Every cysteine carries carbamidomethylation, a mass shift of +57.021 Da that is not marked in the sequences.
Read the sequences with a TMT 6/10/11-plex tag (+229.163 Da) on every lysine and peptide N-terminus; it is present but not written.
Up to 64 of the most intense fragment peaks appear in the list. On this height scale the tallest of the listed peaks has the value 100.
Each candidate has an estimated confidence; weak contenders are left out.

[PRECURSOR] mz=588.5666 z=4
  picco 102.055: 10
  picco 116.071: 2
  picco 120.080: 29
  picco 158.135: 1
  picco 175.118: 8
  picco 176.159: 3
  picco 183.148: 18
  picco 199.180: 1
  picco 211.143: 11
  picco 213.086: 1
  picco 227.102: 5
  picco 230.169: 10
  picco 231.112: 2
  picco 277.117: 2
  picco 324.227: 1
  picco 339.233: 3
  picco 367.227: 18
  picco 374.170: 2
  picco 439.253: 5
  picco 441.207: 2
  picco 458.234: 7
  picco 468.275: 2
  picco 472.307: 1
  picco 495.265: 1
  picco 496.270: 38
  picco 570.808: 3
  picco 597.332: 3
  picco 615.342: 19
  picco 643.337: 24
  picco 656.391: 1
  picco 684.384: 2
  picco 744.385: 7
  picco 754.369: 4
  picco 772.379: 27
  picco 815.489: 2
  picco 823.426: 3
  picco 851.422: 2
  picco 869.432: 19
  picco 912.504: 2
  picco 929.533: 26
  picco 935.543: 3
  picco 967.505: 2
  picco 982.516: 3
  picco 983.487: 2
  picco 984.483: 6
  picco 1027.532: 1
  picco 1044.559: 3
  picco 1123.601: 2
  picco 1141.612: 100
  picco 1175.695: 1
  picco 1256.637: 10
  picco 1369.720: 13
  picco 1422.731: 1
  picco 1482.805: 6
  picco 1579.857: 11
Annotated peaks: 102.055 = imm. E; 120.080 = imm. F; 175.118 = y1; 183.148 = int(PL-CO); 211.143 = int(PL); 213.086 = int(DP); 227.102 = int(EP); 230.169 = intact tag; 277.117 = int(EF); 324.227 = int(PLL); 339.233 = a1; 367.227 = b1; 374.170 = int(FEP); 439.253 = int(PLLD); 441.207 = y4-NH3; 458.234 = y4; 468.275 = a2; 472.307 = int(NK); 496.270 = b2; 615.342 = a3; 643.337 = b3; 684.384 = int(PDNK); 744.385 = a4; 754.369 = b4-H2O; 772.379 = b4; 815.489 = y5; 851.422 = b5-H2O; 869.432 = b5; 912.504 = y6-NH3; 929.533 = y6; 982.516 = b6; 1027.532 = y7-NH3; 1044.559 = y7; 1123.601 = y8-H2O; 1141.612 = y8; 1256.637 = y9; 1369.720 = y10; 1482.805 = y11; 1579.857 = y12
Rank 1: HEFEPLLDPDNKPGER
Estimated probability: 99%
Mods: only the fixed ones
Molecular formula: C99[13C]8H165N25[15N]2O32
Monoisotopic mass: 2350.2323 Da
Precursor error: +2.1 ppm
Bonds covered: 13 of 15
Neutral mass: 2350.237 Da
Residues the ladder does not order: P13-E15

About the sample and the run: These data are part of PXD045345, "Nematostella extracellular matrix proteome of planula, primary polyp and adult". The sample was prepared from Nematostella vectensis. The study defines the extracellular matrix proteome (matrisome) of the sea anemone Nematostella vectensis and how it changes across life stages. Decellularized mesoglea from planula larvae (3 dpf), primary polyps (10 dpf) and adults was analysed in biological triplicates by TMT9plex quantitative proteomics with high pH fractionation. Sample conditions: material: decellularized mesoglea (extracellular matrix). Digestion of the proteins employed trypsin. Mass spectrometer used: Q Exactive.